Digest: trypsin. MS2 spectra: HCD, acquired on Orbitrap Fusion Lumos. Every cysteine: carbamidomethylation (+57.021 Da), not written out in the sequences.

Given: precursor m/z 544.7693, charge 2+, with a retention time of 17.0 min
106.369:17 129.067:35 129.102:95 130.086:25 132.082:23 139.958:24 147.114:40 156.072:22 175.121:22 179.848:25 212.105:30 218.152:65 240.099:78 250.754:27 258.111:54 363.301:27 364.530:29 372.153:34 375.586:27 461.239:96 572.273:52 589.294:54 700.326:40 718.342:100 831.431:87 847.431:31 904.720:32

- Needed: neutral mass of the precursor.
  1087.524 Da, where the mass equals 2 times (m/z − 1.00728).

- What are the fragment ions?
  y1 +K: 147.114
y2 +A: 218.152
y5 +GAD: 461.239
y6 +Q: 589.294
y7 +E: 718.342
y8 +I: 831.431
b2 +EQ: 258.111
y1-H2O: 129.102
y1-NH3: 130.086
y6-NH3: 572.273
y7-H2O: 700.326
b2-H2O: 240.099
internal-GA: 129.067
internal-QGAD: 372.153

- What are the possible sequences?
  EQIEQGADAK
Probability: 0.99

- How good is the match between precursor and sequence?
  The mass error is +8.7 ppm, as the calculated m/z is 544.7646.

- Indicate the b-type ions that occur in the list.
  b2.

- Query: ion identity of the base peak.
  The ion y7 accounts for m/z 718.342: the last 7 residues (EQGADAK), charge 1+.

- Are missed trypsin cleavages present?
  Zero missed sites.